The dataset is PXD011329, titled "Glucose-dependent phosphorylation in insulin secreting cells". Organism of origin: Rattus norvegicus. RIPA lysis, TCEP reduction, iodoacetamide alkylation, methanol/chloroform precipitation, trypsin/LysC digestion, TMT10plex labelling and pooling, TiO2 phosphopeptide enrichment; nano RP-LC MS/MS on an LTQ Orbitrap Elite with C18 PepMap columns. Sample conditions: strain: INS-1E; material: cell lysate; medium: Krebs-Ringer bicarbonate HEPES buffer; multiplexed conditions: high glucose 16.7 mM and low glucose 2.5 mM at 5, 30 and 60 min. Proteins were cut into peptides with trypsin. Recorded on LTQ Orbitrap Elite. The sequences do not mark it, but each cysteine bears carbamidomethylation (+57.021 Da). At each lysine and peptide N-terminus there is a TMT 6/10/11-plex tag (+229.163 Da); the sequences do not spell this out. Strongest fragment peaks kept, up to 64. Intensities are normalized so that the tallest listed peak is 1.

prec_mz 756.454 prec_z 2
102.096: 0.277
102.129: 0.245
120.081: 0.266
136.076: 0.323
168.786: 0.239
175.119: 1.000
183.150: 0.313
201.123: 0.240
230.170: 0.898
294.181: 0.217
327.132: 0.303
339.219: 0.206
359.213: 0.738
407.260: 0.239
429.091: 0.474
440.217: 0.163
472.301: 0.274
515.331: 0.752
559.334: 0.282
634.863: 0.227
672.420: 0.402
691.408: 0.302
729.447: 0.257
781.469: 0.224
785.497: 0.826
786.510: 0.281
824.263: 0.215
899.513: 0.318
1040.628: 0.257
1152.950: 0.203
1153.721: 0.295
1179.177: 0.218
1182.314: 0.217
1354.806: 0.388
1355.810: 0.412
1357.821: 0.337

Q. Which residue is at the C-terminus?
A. Arginine (R)

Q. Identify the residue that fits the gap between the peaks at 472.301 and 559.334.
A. Measured gap 87.033 versus residue mass 87.032: a match to serine (S).

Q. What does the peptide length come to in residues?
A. Residues: 11.

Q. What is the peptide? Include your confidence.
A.
- EISLLPDNLLR | high, 99%

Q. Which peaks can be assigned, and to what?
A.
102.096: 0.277 [?]
102.129: 0.245 [?]
120.081: 0.266 [?]
136.076: 0.323 [?]
168.786: 0.239 [?]
175.119: 1.000 [y1]
183.150: 0.313 [?]
201.123: 0.240 [?]
230.170: 0.898 [intact tag]
294.181: 0.217 [?]
327.132: 0.303 [PDN internal]
339.219: 0.206 [?]
359.213: 0.738 [b1]
407.260: 0.239 [?]
429.091: 0.474 [?]
440.217: 0.163 [LPDN internal]
472.301: 0.274 [b2]
515.331: 0.752 [y4]
559.334: 0.282 [b3]
634.863: 0.227 [?]
672.420: 0.402 [b4]
691.408: 0.302 [?]
729.447: 0.257 [?]
781.469: 0.224 [?]
785.497: 0.826 [b5]
786.510: 0.281 [?]
824.263: 0.215 [?]
899.513: 0.318 [?]
1040.628: 0.257 [y9]
1152.950: 0.203 [?]
1153.721: 0.295 [?]
1179.177: 0.218 [?]
1182.314: 0.217 [?]
1354.806: 0.388 [?]
1355.810: 0.412 [?]
1357.821: 0.337 [?]

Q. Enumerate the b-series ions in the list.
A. b1, b2, b3, b4 and b5.

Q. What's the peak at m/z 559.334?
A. The m/z 559.334 peak is b3, meaning the first 3 residues (EIS), charge 1+.

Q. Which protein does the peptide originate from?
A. [Pyruvate dehydrogenase (acetyl-transferring)] kinase isozyme 1, mitochondrial (Pdk1, Q63065), residues 93 to 103.

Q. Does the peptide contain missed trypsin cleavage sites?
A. There are none.